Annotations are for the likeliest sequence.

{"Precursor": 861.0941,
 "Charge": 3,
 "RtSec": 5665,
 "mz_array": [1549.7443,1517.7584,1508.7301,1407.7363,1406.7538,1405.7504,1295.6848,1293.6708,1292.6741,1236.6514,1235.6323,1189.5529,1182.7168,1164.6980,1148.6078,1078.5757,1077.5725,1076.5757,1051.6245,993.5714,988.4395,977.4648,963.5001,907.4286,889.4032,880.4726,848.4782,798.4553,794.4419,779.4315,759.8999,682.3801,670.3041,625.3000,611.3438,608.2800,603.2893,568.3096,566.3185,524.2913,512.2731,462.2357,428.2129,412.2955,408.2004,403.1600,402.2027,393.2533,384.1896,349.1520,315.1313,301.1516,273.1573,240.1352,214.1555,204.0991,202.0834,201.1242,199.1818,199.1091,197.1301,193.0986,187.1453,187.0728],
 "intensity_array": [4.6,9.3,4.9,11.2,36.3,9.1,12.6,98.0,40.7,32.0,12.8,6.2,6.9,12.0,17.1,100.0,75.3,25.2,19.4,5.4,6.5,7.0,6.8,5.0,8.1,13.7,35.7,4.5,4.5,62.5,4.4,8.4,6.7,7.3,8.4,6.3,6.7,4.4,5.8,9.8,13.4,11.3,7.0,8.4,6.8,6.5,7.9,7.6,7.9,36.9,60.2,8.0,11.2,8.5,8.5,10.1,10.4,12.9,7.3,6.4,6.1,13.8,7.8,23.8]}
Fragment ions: 193.10 is a2, 197.13 is y3^2+, 349.15 is b3, 393.25 is y3, 462.24 is b4, 524.29 is y4, 848.48 is y7, 963.50 is y8, 977.46 is b8, 1189.55 is y10-NH3, 1517.76 is y13
Peptide candidates:
1. GYQIWTDISPTIENDPNIMFVK - 0.90
Modified residues: none; Molecular formula: C118H177N27O36S; Calculated monoisotopic mass: 2580.2570 Da; Explained intensity: 14%; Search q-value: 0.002

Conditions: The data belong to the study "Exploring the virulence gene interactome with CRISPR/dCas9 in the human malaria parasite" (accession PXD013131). This sample is of Plasmodium falciparum 3D7 origin. Experimental condition: strain: 3D7. Digested with trypsin. Instrument = Q Exactive HF-X; fragmentation = HCD.